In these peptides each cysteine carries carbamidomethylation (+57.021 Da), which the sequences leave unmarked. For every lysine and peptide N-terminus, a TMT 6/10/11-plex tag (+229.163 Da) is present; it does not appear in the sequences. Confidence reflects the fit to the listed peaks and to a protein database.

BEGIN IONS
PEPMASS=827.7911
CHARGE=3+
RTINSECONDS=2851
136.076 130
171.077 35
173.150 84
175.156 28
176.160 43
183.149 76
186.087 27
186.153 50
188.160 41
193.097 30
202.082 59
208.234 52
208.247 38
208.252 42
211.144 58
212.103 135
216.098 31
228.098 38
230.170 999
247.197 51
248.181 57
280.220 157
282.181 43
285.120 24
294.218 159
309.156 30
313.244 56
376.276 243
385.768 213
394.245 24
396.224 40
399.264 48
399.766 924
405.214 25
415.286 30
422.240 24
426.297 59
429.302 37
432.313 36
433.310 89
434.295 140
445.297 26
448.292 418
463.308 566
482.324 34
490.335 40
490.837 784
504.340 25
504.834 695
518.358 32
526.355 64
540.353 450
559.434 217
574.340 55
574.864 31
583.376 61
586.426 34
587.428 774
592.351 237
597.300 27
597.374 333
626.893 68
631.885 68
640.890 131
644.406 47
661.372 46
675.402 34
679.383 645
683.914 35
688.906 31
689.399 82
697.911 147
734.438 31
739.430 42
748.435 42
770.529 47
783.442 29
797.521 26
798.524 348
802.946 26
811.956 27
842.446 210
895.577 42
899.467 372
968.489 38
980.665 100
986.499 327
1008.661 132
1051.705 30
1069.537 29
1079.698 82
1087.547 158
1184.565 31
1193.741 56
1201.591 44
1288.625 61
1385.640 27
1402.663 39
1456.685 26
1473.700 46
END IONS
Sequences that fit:
- KPNPLANSNTSGYSESK	0.99
Modifications: only the fixed ones
Formula: C99[13C]12H180N25[15N]3O35
Intensity explained: 78%
Cleavages seen: 15 of 16
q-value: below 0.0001
Protein's organism: Homo sapiens
Order not shown by the fragments: P2-N3
Assigned peaks:
imm Y 136.076
int(PL-CO) 183.149
int(AN) 186.087
int(NS) 202.082
int(PL) 211.144
int(PN) 212.103
int(NT) 216.098
cleaved tag 230.170
int(PLA) 282.181
b1++ 294.218
int(PNP) 309.156
y1 376.276
int(NPLA) 396.224
b3++ 399.766
int(PNPL) 422.240
y2-H2O 445.297
b4++ 448.292
y2 463.308
b5++ 504.834
b6++ 540.353
a1 559.434
y3-H2O 574.340
b1 587.428
y3 592.351
int(PLANSN) 597.300
b7++ 597.374
b8-H2O++ 631.885
b8++ 640.890
y4-H2O 661.372
y4 679.383
b9-H2O++ 688.906
b9-NH3++ 689.399
b9++ 697.911
b10-H2O++ 739.430
b10++ 748.435
a3 770.529
b11-NH3++ 783.442
b3 798.524
b12-NH3++ 811.956
y5 842.446
b4 895.577
y6 899.467
y7-H2O 968.489
a5 980.665
y7 986.499
b5 1008.661
a6 1051.705
y8-H2O 1069.537
b6 1079.698
y8 1087.547
y9-NH3 1184.565
b7 1193.741
y9 1201.591
y10 1288.625
y11-NH3 1385.640
y11 1402.663
y12-NH3 1456.685
y12 1473.700

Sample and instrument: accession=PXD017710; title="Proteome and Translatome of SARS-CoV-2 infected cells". The sample was prepared from Homo sapiens. Methanol/chloroform precipitation, urea lysis, LysC/trypsin digestion, C18 SepPak desalting, TMT labelling, pooling, high-pH reversed-phase fractionation (8 fractions); Q Exactive HF. Protease used: trypsin. Instrument and fragmentation method: Q Exactive HF, HCD.